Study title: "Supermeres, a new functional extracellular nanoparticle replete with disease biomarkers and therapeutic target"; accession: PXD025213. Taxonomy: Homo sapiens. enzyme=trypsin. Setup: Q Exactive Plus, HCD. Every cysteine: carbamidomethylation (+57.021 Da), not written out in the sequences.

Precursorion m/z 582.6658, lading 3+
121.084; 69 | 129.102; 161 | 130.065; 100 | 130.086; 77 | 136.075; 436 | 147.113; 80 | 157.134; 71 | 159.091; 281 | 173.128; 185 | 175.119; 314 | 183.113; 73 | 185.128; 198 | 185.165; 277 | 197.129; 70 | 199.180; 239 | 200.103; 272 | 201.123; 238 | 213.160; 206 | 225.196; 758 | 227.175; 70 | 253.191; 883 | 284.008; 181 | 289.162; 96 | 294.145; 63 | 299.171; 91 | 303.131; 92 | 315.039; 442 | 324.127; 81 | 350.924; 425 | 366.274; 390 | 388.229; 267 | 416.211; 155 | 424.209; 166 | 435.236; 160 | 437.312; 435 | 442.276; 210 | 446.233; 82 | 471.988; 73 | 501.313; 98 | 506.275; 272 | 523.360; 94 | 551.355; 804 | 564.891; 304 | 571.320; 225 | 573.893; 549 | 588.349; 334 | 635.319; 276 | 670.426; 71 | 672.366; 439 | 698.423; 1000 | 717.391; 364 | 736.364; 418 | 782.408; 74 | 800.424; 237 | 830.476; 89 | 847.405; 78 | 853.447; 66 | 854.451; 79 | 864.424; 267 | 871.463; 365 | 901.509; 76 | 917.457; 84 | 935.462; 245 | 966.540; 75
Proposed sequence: (+26)-ILLANFLAQTEALM(ox)R
Confidence: strong, 90%
Error: +12.0 ppm; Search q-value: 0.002; Protein: Glucose-6-phosphate isomerase (GPI, P06744); Organism: Homo sapiens; Observed mass: 1744.976 Da
Ion assignments: b(6) (698.423), b(2) (253.191), b(5) (551.355), a(2) (225.196), y(6)-CH4SO (672.366), b(4) (437.312), y(6) (736.364), b(3) (366.274), y(8)-CH4SO (871.463), y(1) (175.119), y(5) (635.319), AQ internal (200.103), y(4) (506.275), y(7) (864.424), y(8) (935.462), LL-CO internal (199.180), y(7)-CH4SO (800.424), y(5)-CH4SO (571.320), y(4)-CH4SO (442.276), LA internal (185.128), y(3) (435.236), a(5) (523.360), LAN internal (299.171), y(8)-H2O (917.457), y(7)-NH3 (847.405), a(6) (670.426), LA-CO internal (157.134), LL internal (227.175)